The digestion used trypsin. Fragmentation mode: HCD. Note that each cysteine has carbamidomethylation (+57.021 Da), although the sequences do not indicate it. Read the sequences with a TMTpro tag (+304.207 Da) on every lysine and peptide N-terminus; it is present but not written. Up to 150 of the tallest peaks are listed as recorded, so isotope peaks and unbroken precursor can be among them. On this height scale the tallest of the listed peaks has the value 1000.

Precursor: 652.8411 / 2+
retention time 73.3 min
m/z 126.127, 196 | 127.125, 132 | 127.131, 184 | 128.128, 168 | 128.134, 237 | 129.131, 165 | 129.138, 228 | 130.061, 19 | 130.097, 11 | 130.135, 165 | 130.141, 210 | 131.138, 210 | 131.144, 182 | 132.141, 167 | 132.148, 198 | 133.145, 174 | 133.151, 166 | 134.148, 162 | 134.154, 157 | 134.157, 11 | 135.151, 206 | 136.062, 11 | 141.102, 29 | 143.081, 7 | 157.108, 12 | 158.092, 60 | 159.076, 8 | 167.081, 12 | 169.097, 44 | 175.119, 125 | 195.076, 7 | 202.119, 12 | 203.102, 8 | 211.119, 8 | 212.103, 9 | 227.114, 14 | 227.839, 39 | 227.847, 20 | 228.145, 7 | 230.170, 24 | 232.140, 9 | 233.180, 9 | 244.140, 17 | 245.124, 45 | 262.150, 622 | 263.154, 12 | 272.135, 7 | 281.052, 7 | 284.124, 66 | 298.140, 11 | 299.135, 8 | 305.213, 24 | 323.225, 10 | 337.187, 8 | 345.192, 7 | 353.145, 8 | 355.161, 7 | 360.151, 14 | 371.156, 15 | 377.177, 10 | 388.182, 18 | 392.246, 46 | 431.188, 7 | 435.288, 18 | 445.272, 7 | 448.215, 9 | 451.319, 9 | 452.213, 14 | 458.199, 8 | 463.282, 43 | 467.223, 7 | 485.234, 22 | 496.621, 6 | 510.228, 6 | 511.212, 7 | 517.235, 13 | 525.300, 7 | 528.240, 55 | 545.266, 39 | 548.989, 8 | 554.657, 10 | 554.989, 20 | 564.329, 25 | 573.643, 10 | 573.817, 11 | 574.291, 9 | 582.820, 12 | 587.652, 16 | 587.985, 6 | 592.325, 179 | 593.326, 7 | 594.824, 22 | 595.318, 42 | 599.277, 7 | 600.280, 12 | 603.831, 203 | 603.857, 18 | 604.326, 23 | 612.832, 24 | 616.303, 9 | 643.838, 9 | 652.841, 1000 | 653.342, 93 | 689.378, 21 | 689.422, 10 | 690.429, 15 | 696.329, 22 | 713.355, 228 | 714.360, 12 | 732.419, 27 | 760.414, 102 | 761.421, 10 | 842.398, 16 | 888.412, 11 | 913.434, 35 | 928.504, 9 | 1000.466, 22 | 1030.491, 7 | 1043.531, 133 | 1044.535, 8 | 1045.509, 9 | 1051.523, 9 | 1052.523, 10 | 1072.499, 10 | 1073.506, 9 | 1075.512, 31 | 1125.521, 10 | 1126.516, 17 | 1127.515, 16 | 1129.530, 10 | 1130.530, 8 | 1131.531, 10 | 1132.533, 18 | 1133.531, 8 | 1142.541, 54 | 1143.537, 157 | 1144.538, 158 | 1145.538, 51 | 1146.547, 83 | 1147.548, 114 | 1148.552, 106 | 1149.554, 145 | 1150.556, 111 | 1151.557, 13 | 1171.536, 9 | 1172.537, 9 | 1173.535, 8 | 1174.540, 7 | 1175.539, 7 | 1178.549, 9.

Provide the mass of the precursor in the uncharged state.
That works out to 1303.668 Da: (m/z − 1.00728) × 2.

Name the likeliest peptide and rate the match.
SAEPAPADSR
Certainty: confident, 99%

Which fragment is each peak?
{"175.12": "y1 +R", "262.15": "y2 +S", "377.18": "y3 +D", "448.22": "y4 +A", "545.27": "y5 +P", "616.30": "y6 +A", "713.36": "y7 +P", "842.40": "y8 +E", "913.43": "y9 +A", "392.25": "b1 +S", "463.28": "b2 +A", "592.33": "b3 +E", "689.38": "b4 +P", "760.41": "b5 +A", "928.50": "b7 +PA", "1043.53": "b8 +D", "157.11": "y1-18", "158.09": "y1-17", "244.14": "y2-18", "245.12": "y2-17", "360.15": "y3-17", "431.19": "y4-17", "528.24": "y5-17", "599.28": "y6-17", "696.33": "y7-17", "445.27": "b2-18", "435.29": "a2", "564.33": "a3", "732.42": "a5", "643.84": "precursor-18^2+", "652.84": "precursor^2+", "141.10": "internal PA-28", "169.10": "internal PA", "284.12": "internal PAD", "298.14": "internal AEP", "337.19": "internal PAPA", "355.16": "internal APAD", "371.16": "internal PADS", "452.21": "internal PAPAD", "305.21": "intact tag", "126.13": "tag reporter", "127.13": "tag reporter", "127.13": "tag reporter", "128.13": "tag reporter", "128.13": "tag reporter", "129.13": "tag reporter", "129.14": "tag reporter", "130.14": "tag reporter", "130.14": "tag reporter", "131.14": "tag reporter", "131.14": "tag reporter", "132.14": "tag reporter", "132.15": "tag reporter", "133.15": "tag reporter", "133.15": "tag reporter", "134.15": "tag reporter", "134.15": "tag reporter", "134.16": "tag reporter", "135.15": "tag reporter", "263.15": "y2 iso1", "593.33": "b3 iso1", "653.34": "precursor^2+ iso1", "714.36": "y7 iso1", "761.42": "b5 iso1", "1044.54": "b8 iso1"}

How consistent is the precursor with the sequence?
The error is -1.3 ppm relative to the theoretical m/z of 652.8419.